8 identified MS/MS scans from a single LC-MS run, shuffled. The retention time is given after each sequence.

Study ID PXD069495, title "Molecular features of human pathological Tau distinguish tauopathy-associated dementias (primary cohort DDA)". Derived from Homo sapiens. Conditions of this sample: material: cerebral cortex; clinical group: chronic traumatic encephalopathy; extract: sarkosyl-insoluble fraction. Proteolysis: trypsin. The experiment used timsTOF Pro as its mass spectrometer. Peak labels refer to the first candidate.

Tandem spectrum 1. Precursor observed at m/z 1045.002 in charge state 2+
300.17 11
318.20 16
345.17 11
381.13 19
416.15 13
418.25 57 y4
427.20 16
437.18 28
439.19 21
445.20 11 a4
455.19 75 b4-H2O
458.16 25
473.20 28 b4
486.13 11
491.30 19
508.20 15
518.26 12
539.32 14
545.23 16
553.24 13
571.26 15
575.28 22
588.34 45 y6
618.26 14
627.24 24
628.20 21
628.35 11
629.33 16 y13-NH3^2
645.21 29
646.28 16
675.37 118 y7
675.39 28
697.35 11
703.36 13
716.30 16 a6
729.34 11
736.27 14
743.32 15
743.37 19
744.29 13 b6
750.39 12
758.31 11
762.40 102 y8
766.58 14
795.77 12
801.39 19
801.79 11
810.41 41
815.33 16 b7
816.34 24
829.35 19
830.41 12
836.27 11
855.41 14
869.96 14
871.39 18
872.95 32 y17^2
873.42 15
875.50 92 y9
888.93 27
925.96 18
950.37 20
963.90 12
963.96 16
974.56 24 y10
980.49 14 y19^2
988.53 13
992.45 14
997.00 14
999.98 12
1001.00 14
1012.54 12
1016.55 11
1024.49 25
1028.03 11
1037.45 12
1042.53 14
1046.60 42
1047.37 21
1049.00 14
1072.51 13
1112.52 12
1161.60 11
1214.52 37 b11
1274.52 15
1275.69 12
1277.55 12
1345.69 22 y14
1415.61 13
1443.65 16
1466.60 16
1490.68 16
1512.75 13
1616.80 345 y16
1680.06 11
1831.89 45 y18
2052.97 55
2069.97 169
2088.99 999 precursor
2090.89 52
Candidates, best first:
* EQSQPC[Propionamide]ADNAVLSSGLTAAR [high, 99%]
Eluted at 51.8 min

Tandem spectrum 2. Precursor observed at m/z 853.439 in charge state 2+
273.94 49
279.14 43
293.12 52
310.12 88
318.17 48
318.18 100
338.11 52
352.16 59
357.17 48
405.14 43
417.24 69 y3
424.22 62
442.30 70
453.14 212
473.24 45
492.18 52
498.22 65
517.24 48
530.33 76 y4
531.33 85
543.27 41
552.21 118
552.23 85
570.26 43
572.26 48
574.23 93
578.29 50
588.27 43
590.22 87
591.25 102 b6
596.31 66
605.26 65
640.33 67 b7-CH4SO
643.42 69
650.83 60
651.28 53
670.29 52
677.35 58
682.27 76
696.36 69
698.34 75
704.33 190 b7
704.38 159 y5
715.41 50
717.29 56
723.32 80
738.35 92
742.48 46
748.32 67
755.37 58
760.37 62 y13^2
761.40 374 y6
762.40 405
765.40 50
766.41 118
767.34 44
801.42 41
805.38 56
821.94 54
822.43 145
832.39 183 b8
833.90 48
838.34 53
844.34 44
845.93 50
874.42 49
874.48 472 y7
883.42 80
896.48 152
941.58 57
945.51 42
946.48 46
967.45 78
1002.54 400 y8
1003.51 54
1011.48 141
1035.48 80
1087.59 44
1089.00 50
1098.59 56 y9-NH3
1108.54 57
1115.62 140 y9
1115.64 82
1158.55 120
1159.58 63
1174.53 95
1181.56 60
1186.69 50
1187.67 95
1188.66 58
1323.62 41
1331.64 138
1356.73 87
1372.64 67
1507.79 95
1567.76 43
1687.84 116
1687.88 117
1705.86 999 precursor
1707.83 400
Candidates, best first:
* VSEGM[Oxidation]ALQLGC[Propionamide]LELR [high, 99%]
Eluted at 71.0 min

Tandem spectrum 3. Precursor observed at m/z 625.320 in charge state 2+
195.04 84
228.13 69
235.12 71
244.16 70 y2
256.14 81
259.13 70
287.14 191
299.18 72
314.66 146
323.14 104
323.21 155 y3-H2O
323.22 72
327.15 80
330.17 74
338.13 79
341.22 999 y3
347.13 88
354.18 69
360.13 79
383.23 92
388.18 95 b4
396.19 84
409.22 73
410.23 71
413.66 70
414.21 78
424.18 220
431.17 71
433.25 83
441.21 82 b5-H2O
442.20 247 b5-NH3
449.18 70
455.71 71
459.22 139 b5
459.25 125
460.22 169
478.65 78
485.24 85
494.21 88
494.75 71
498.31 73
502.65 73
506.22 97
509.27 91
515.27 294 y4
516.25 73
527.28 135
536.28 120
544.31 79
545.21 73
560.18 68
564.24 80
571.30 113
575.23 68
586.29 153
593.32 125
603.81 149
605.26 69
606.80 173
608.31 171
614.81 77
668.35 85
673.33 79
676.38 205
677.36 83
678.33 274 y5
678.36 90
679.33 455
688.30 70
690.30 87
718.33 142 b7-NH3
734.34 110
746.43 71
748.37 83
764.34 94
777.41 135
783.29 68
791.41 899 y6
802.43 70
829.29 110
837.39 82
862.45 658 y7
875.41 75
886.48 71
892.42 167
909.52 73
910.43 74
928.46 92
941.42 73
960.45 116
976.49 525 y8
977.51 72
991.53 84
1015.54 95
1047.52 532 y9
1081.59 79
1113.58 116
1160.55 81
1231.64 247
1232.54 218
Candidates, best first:
* TTANAIYC[Propionamide]PPK [high, 99%]
Eluted at 29.0 min

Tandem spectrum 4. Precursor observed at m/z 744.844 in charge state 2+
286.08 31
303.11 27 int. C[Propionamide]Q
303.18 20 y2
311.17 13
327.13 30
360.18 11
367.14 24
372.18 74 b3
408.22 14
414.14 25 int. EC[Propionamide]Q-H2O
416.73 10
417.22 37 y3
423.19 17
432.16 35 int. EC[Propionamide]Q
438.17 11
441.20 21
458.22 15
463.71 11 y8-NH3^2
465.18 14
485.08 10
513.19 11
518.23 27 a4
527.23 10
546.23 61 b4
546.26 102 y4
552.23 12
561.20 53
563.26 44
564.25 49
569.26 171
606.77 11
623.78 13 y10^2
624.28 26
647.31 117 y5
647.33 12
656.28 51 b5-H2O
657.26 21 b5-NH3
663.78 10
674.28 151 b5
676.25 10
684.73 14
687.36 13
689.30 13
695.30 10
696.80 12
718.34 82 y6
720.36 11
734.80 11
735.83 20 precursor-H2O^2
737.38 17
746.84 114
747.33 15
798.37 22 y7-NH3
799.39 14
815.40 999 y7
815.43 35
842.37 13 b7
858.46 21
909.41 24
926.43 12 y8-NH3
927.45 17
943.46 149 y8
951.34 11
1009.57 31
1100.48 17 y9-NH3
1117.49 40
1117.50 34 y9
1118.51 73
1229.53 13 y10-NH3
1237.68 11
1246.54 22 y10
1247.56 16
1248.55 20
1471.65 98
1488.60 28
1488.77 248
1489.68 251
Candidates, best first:
* LEEC[Propionamide]QPATENQR [high, 99%]
Eluted at 16.8 min

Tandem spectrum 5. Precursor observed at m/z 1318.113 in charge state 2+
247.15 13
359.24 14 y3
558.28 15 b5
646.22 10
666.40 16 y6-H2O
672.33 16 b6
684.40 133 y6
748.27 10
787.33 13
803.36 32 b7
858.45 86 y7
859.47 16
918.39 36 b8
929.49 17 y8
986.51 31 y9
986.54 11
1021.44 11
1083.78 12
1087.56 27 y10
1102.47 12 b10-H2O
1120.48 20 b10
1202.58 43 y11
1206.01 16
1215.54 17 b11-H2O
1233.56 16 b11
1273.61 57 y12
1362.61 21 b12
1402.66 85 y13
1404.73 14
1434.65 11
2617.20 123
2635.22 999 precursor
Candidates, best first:
* LLEDSNMDTTLEADTGAC[Propionamide]PEVLAR [high, 99%]
Eluted at 75.4 min

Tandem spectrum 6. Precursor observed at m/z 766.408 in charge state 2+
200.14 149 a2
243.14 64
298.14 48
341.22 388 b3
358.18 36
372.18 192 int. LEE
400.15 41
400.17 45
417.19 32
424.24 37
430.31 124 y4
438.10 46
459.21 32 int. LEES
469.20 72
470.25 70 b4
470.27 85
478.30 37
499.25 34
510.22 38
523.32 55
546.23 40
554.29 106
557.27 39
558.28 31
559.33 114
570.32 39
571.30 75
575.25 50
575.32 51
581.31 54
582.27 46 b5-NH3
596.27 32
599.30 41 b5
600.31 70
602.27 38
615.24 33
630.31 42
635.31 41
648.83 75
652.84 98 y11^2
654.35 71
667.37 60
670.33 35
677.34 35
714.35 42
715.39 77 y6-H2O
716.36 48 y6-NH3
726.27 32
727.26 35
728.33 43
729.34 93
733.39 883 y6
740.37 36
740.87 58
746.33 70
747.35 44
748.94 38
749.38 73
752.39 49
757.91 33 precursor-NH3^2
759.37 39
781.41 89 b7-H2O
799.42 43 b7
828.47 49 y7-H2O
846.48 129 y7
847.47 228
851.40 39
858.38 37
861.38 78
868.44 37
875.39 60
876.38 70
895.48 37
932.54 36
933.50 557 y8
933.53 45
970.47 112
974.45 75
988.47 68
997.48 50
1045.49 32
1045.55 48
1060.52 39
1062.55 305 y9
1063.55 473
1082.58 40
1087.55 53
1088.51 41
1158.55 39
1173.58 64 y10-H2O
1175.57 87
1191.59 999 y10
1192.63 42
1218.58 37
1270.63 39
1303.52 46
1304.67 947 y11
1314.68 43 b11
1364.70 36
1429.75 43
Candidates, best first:
* NILEESLC[Propionamide]ELVAK [high, 99%]
Eluted at 88.5 min

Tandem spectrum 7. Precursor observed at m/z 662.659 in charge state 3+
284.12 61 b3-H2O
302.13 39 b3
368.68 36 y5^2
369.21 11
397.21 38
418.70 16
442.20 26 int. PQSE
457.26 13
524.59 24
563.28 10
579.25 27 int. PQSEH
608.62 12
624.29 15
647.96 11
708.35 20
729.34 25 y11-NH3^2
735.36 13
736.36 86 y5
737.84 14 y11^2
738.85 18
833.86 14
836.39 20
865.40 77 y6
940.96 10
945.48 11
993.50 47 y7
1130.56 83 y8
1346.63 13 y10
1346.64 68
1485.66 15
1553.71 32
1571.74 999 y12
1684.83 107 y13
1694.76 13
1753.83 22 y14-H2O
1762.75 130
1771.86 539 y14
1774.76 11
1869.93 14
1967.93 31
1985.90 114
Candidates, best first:
* DVSLPQSEHKEPWFMR [high, 99%]
Eluted at 55.7 min

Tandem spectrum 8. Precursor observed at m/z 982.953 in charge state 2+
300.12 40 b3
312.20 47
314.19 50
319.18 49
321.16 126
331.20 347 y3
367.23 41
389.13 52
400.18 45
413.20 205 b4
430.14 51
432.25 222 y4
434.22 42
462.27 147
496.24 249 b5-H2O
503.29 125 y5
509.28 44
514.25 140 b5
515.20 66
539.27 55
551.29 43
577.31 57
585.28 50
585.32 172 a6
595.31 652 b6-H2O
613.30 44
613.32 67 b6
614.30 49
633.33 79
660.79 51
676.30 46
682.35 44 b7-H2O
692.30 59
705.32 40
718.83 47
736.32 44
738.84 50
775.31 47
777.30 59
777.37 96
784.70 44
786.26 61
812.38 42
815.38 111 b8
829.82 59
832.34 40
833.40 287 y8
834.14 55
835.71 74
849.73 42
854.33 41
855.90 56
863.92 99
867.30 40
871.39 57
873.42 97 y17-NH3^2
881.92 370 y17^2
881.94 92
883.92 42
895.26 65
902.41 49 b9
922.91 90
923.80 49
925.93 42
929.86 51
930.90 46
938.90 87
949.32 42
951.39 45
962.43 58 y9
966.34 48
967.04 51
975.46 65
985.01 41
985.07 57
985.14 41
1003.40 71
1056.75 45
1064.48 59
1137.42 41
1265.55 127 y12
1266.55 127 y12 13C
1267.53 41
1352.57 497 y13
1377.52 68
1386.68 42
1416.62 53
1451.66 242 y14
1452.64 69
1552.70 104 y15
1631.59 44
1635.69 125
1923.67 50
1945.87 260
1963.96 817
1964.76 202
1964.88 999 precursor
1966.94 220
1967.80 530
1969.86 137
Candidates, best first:
* DSPITVSDSTESNEATPSK [high, 99%]
Eluted at 36.8 min